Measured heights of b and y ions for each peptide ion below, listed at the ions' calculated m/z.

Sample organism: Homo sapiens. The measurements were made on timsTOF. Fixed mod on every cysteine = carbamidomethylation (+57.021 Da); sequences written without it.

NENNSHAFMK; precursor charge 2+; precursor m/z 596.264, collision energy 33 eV
278.1533 | 38 y(2)
358.1357 | 45 b(3)
425.2217 | 34 y(3)
496.2588 | 26 y(4)
633.3177 | 100 y(5)
696.2696 | 43 b(6)
720.3497 | 44 y(6)
767.3067 | 43 b(7)
914.3751 | 34 b(8)
948.4356 | 41 y(8)
1045.4156 | 27 b(9)
1077.4781 | 7 y(9)

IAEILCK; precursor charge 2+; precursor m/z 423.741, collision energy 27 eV
307.1435 | 26 y(2)
314.1711 | 51 b(3)
420.2275 | 30 y(3)
427.2551 | 41 b(4)
533.3116 | 13 y(4)
662.3542 | 22 y(5)
733.3913 | 100 y(6)

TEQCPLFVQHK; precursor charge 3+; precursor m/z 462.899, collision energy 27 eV
412.2303 | 81 y(3)
434.7556 | 96 y(7)++
511.2987 | 51 y(4)
514.7709 | 94 y(8)++
616.2396 | 55 b(5)
658.3671 | 57 y(5)
868.5040 | 100 y(7)

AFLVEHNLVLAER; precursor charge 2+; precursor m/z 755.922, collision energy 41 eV
219.1128 | 48 b(2)
304.1616 | 18 y(2)
332.1969 | 23 b(3)
375.1987 | 44 y(3)
431.2653 | 38 b(4)
488.2827 | 14 y(4)
560.3079 | 64 b(5)
587.3511 | 34 y(5)
697.3668 | 21 b(6)
700.4352 | 53 y(6)
814.4781 | 100 y(7)
924.4938 | 31 b(8)
951.5370 | 54 y(8)
1023.5622 | 37 b(9)
1080.5796 | 19 y(9)
1292.7321 | 29 y(11)

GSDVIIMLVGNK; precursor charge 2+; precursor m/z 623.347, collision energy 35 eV
260.0877 | 26 b(3)
261.1557 | 22 y(2)
318.1772 | 13 y(3)
359.1561 | 32 b(4)
417.2456 | 25 y(4)
472.2402 | 29 b(5)
530.3297 | 36 y(5)
585.3243 | 8 b(6)
661.3702 | 57 y(6)
716.3647 | 5 b(7)
774.4542 | 100 y(7)
829.4488 | 6 b(8)
887.5383 | 16 y(8)
986.6067 | 19 y(9)
1101.6337 | 17 y(10)